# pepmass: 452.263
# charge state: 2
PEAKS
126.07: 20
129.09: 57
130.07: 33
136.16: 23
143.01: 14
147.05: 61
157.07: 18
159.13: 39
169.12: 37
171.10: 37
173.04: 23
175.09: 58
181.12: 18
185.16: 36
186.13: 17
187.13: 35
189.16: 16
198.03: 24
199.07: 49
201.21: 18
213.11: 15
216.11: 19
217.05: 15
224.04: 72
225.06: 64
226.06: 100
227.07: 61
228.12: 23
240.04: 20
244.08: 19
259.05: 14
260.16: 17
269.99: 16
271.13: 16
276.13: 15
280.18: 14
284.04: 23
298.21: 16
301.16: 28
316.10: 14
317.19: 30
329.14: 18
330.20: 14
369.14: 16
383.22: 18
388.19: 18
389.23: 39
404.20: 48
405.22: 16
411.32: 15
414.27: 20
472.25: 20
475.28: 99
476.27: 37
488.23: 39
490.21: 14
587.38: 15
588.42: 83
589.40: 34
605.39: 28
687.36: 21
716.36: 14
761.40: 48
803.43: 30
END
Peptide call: ESVIASK(ac)K - 99%
Formula: C39H70N10O14
Monoisotopic mass: 902.5073 Da
Residues whose order the peaks leave open: E1-S2
Ions assigned: y1-H2O at 129.09; y1 at 147.05; a2 at 189.16; b2-H2O at 199.07; b2 at 217.05; b3-H2O at 298.21; b3 at 316.10; y2 at 317.19; y3 at 404.20; y3 isotope at 405.22; y4 at 475.28; y4 isotope at 476.27; b6 at 587.38; y5 at 588.42; y5 isotope at 589.40; y6 at 687.36

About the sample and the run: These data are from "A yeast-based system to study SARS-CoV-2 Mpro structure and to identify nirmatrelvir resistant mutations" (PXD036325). The study's record names Saccharomyces cerevisiae and Caenorhabditis elegans. Yeast (BY4741 pdr5Δ) induced in SC-Ura with 2% galactose for 6 h; protein extraction, in-solution tryptic digestion, desalting; 600 ng peptides analysed by nanoLC C18 ESI-MS/MS on an Orbitrap Fusion Lumos in positive mode; label-free quantification. Sample details: strain: BY4741 pdr5 deletion; material: whole-cell lysate; medium: SC-Ura with 2% galactose; time: 6 h galactose induction. Measured on Orbitrap Fusion Lumos. The fragment scans are low resolution (about ±0.5 m/z).